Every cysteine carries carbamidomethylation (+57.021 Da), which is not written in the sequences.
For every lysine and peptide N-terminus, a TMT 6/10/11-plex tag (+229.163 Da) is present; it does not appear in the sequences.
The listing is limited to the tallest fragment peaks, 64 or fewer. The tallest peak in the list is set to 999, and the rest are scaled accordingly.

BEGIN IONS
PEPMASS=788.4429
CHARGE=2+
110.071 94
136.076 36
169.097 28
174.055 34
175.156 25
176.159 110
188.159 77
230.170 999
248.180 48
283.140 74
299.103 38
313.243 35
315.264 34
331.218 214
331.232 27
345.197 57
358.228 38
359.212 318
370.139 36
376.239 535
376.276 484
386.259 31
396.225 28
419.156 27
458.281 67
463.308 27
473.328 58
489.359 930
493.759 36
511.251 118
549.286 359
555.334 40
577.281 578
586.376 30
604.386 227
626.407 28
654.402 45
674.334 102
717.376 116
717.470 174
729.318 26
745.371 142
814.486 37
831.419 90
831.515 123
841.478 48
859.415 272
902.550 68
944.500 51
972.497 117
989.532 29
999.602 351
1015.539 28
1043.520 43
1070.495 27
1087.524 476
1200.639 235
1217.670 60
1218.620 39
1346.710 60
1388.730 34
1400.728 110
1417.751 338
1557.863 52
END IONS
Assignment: EW(diox)PANLDLK
Conf.: 90%
Other contenders: none in contention
Mods: dioxidation on W2
Error: +0.2 ppm
Explained intensity: 74%
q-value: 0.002
Organism: Mus musculus
Ion assignments:
* 169.097 = internal PA
* 230.170 = whole tag
* 283.140 = internal PAN
* 331.218 = a1
* 359.212 = b1
* 376.276 = y1
* 396.225 = internal PANL
* 489.359 = y2
* 511.251 = internal PANLD
* 549.286 = a2
* 577.281 = b2
* 586.376 = y3-H2O
* 604.386 = y3
* 674.334 = b3
* 717.376 = a4
* 717.470 = y4
* 745.371 = b4
* 814.486 = y5-NH3
* 831.419 = a5
* 831.515 = y5
* 859.415 = b5
* 902.550 = y6
* 944.500 = a6
* 972.497 = b6
* 999.602 = y7
* 1070.495 = b7-NH3
* 1087.524 = b7
* 1200.639 = y8-NH3
* 1217.670 = y8

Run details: Source organism: Mus musculus. Recorded for this sample: strain: C57BL/6J; genotype: wild type. Protein cleavage by trypsin. Data acquired on Orbitrap Fusion Lumos.